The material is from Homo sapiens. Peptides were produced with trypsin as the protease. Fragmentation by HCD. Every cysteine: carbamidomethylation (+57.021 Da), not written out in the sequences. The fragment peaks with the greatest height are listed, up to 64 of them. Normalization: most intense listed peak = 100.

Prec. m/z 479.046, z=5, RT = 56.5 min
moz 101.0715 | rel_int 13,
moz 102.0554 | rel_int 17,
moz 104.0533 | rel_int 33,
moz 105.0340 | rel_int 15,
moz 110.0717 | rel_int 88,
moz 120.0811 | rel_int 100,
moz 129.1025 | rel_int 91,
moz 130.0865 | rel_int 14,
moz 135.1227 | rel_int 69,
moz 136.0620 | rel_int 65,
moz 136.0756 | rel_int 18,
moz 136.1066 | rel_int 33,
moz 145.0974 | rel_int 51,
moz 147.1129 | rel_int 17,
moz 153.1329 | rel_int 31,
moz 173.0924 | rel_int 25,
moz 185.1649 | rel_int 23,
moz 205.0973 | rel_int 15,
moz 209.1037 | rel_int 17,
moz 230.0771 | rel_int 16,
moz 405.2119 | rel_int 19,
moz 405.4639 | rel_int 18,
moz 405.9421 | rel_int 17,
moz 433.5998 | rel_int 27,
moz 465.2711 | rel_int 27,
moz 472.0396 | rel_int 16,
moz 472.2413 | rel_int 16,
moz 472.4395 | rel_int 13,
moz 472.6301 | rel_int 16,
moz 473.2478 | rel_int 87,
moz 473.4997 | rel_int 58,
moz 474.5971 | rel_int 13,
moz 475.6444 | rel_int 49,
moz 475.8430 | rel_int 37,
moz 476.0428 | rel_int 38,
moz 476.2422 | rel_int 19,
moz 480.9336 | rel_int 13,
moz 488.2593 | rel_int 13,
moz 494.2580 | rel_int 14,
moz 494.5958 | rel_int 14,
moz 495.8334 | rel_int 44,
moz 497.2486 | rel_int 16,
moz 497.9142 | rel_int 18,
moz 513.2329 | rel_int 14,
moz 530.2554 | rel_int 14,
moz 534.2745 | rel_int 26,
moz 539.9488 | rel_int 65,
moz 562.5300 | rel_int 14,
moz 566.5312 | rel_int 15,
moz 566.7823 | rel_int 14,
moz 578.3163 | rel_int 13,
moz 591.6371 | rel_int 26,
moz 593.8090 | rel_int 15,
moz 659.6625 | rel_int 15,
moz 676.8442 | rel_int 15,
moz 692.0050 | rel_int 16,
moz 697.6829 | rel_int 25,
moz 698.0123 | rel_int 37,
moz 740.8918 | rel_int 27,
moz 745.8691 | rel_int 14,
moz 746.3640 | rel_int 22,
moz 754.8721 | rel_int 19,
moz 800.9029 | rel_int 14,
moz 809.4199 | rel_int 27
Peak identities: 129.1025 y1-H2O, 110.0717 imm. H, 539.9488 y13+++, 475.6444 p-NH3^5, 476.0428 p-NH3^5 M+2, 475.8430 p-NH3^5 M+1, 698.0123 y17+++ M+1, 104.0533 imm. M, 740.8918 y12++, 809.4199 y13++, 697.6829 y17+++, 476.2422 p-NH3^5 M+3, 136.0756 imm. Y, 147.1129 y1, 102.0554 imm. E, 659.6625 y16+++, 513.2329 b5-NH3, 494.5958 y12+++ M+1, 130.0865 y1-NH3, 800.9029 y13-NH3++, 530.2554 b5, 494.2580 y12+++
Peptide candidates:
#1 KTANDMIHAENMRLGRDKYK: 90%
Mods: none
Molecular formula: C100H167N33O31S2
Theoretical neutral mass: 2390.1947 Da
Share of listed intensity explained: 38%
Protein's organism: Homo sapiens
Neutral mass: 2390.194 Da
Order not fixed by the main ion series: K1-A3, M6-I7, A9-Y19